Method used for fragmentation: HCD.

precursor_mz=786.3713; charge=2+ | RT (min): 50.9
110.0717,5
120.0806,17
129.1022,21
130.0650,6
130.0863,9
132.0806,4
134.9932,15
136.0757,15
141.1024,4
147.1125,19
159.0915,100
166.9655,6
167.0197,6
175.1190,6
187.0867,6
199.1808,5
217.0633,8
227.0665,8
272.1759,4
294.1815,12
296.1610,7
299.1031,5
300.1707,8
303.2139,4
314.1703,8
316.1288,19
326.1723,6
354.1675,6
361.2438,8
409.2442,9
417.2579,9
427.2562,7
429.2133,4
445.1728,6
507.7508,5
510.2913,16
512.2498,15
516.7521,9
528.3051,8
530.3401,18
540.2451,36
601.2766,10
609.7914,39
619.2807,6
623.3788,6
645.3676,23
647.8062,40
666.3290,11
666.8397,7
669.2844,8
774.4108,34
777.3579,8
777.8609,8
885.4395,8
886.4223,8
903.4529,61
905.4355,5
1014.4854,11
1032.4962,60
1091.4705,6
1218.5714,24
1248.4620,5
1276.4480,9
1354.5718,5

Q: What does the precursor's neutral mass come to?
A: Using (m/z − 1.00728) × 2, the mass is 1570.728 Da.

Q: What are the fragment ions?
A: 147.1125 (y1), 303.2139 (y2), 417.2579 (y3), 530.3401 (y4), 645.3676 (y5), 774.4108 (y6), 903.4529 (y7), 1032.4962 (y8), 516.7521 (y8²⁺), 1218.5714 (y9), 609.7914 (y9²⁺), 666.3290 (y10²⁺), 354.1675 (b3), 540.2451 (b4), 669.2844 (b5), 129.1022 (y1-H2O), 130.0863 (y1-NH3), 885.4395 (y7-H2O), 886.4223 (y7-NH3), 1014.4854 (y8-H2O), 507.7508 (y8-H2O²⁺), 601.2766 (y9-NH3²⁺), 326.1723 (a3), 512.2498 (a4), 777.3579 (prec-H2O²⁺), 777.8609 (prec-NH3²⁺), 272.1759 (int IW-CO), 300.1707 (int IW), 316.1288 (int WE), 429.2133 (int EIW), 445.1728 (int WEE), 159.0915 (immonium W)

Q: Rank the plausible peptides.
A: (-17.03)-QEIWEEEDLNRK
Match probability: 99%

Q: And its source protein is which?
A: Nestin (NES, P48681), residues 521 to 532.

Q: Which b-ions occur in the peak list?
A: b3, b4 and b5.

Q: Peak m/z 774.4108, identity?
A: m/z 774.4108 is assigned as y6, that is, the last 6 residues (EDLNRK), charge 1+.

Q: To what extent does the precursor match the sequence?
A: With a calculated m/z of 786.3705, the error comes to +1.1 ppm.